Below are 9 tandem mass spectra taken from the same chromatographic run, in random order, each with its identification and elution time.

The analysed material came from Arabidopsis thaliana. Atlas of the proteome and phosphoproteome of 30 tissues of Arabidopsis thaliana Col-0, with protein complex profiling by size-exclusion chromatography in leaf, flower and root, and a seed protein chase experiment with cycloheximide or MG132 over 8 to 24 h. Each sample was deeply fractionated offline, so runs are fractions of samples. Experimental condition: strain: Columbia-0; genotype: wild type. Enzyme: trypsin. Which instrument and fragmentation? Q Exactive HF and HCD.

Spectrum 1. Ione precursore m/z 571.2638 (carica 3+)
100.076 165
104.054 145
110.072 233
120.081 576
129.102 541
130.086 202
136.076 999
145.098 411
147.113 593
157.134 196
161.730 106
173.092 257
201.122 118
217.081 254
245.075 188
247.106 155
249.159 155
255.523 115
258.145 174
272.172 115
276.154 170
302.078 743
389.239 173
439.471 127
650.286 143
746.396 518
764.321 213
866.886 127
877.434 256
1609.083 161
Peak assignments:
136.08  Y immonium
147.11  y1
129.10  y1-H2O
746.40  y6
877.43  y7
217.08  internal DE-CO
764.32  b6
130.09  y1-NH3
245.08  internal DE
258.15  y2-H2O
389.24  y3
276.15  y2
104.05  M immonium
Top candidate: KNYDENAMDELIEK (0.99)
Eluted at 69.0 min

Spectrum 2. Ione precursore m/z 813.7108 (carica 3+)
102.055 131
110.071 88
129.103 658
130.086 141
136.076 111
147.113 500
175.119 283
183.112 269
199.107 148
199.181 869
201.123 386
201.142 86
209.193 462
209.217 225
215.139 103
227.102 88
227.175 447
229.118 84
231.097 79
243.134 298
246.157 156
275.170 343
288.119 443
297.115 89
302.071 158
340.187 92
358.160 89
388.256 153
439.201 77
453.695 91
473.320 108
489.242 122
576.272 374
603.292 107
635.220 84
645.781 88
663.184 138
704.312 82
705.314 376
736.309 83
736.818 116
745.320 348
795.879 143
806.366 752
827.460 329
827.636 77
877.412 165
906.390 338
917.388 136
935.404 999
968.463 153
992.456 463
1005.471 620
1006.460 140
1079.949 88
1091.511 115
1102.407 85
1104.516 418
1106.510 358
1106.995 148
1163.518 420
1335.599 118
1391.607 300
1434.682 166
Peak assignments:
935.40  y8
806.37  y7
1005.47  b9
288.12  internal TAD
1163.52  y10
1104.52  b10
705.31  y6
576.27  y5
906.39  b8
175.12  y1
1434.68  y13
246.16  y2
917.39  y8-H2O
102.06  E immonium
489.24  y4
1335.60  y12
603.29  b11^2
453.70  b8^2
358.16  internal DIE
704.31  y19^3
Top candidate: KVTDM(+15.99)AEDVVTADIETESNEAR (0.99)
Eluted at 73.2 min

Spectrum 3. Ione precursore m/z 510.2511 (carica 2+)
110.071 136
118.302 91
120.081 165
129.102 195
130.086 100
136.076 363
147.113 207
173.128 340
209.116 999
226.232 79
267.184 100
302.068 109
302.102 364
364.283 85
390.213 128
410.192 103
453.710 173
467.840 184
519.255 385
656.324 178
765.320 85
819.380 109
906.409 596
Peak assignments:
906.41  y7
519.26  y4
136.08  Y immonium
173.13  a2
147.11  y1
129.10  y1-H2O
453.71  y7^2
110.07  H immonium
390.21  y3
819.38  y6
410.19  y6^2
130.09  y1-NH3
Top candidate: ISYHEGWK (0.99)
Eluted at 40.9 min

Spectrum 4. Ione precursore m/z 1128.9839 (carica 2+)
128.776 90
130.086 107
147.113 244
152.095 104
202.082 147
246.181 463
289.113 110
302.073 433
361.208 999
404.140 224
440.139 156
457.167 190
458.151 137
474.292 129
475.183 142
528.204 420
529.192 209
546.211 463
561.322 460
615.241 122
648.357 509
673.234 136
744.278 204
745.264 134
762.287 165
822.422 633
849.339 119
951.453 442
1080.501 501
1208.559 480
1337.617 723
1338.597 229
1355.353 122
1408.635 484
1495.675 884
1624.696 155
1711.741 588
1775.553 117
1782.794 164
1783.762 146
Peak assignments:
361.21  y3
1495.68  y14
1337.62  y12
822.42  y8
1711.74  y16
648.36  y6
1080.50  y10
1408.64  y13
1208.56  y11
246.18  y2
546.21  b6
561.32  y5
951.45  y9
528.20  b6-H2O
147.11  y1
404.14  b4
529.19  b6-NH3
744.28  b8-H2O
457.17  b5-H2O
762.29  b8
1782.79  y17
1624.70  y15
202.08  b2
475.18  b5
458.15  b5-NH3
745.26  b8-NH3
474.29  y4
615.24  b7-H2O
289.11  b3
130.09  y1-NH3
Top candidate: SNSDAASESAEQEESSSSIDVK (0.99)
Eluted at 45.0 min

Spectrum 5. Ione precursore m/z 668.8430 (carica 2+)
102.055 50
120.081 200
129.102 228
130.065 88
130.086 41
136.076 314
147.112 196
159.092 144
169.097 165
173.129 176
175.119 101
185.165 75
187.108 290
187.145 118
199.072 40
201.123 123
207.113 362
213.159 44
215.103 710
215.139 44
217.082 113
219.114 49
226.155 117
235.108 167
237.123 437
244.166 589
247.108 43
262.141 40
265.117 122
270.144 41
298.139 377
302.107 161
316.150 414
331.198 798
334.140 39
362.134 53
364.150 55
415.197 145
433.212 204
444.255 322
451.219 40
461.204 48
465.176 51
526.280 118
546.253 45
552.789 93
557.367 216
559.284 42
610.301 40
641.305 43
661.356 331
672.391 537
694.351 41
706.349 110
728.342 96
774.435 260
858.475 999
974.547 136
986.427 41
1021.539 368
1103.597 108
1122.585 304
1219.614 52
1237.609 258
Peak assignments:
858.48  y7
331.20  y3
215.10  b2
244.17  y2
672.39  y6
237.12  internal TY-CO
316.15  b3
298.14  b3-H2O
1021.54  y8
136.08  Y immonium
1122.59  y9
187.11  a2
1237.61  y10
129.10  y1-H2O
557.37  y5
147.11  y1
173.13  internal LS-CO
415.20  internal WDL
159.09  W immonium
201.12  internal LS
265.12  internal TY
226.16  y2-H2O
217.08  internal DT
552.79  y9-H2O^2
1219.61  y10-H2O
465.18  internal YWD
461.20  b4-H2O
247.11  internal TY-H2O
130.09  y1-NH3
610.30  y10-H2O^2
199.07  internal DT-H2O
Top candidate: VDTYWDLLSPK (0.99)
Eluted at 96.9 min

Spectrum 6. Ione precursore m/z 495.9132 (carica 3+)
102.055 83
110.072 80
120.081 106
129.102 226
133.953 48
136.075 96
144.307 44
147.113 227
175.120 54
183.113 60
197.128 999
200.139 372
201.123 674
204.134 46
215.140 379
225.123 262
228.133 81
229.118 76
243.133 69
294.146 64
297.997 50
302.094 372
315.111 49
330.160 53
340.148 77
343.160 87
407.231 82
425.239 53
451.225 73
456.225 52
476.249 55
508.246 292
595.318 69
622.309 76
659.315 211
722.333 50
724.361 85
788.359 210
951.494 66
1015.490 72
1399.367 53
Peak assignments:
215.14  a2
508.25  y8^2
225.12  b2-H2O
147.11  y1
129.10  y1-H2O
659.32  y5
788.36  y6
343.16  internal DIN
724.36  y6-CH4SO
102.06  a1
407.23  y3
110.07  H immonium
340.15  b3-H2O
451.23  y7^2
1015.49  y8
243.13  b2
595.32  y5-CH4SO
294.15  y2
476.25  y8-CH4SO^2
330.16  y5^2
Top candidate: ELDINIEHDLM(+15.99)K (0.99)
Eluted at 83.6 min

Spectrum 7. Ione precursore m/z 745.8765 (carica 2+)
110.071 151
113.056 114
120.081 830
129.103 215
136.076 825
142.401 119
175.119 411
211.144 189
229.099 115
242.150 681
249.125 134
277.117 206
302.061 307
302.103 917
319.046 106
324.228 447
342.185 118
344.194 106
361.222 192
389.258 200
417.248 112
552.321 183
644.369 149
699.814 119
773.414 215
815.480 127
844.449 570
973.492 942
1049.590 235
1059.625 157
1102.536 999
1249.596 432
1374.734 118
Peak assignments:
1102.54  y9
973.49  y8
120.08  F immonium
242.15  b3
844.45  y7
1249.60  y10
175.12  y1
773.41  y6
277.12  internal FE
644.37  y5
249.13  internal FE-CO
417.25  y3
Top candidate: AGLFEEAENLLER (0.99)
Eluted at 111.2 min

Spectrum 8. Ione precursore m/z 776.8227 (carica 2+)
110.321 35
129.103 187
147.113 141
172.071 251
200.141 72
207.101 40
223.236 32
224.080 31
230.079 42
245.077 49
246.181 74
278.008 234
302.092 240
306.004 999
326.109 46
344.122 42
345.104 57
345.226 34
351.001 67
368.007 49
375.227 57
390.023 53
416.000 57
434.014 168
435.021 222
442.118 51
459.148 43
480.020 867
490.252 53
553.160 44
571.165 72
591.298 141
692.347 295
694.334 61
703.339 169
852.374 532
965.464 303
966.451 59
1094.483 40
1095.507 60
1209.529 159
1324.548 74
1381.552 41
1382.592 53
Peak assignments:
852.37  y7
965.46  y8
692.35  y6
172.07  b2
129.10  y1-H2O
1209.53  y10
147.11  y1
591.30  y5
246.18  y2
1324.55  y11
571.17  b6-NH3
375.23  y3
345.10  internal GGDD
490.25  y4
442.12  b5-NH3
326.11  b4-H2O
459.15  b5
230.08  internal GGD
344.12  b4
Top candidate: NGGDDELC(+57.02)TTDEVK (0.99)
Eluted at 41.4 min

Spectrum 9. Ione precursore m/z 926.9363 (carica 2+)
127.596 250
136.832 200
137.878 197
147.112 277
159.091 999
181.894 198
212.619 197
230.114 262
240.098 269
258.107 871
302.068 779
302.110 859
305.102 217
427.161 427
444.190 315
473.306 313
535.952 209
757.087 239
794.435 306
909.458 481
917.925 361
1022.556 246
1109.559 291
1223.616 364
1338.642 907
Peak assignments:
159.09  W immonium
1338.64  y13
258.11  b2
909.46  y9
427.16  b3-NH3
1223.62  y12
917.93  parent-H2O^2
444.19  b3
473.31  y5
794.44  y8
147.11  y1
240.10  b2-H2O
230.11  a2
1022.56  y10
Top candidate: QEWADNSIDAYSAAAIK (0.99)
Eluted at 77.0 min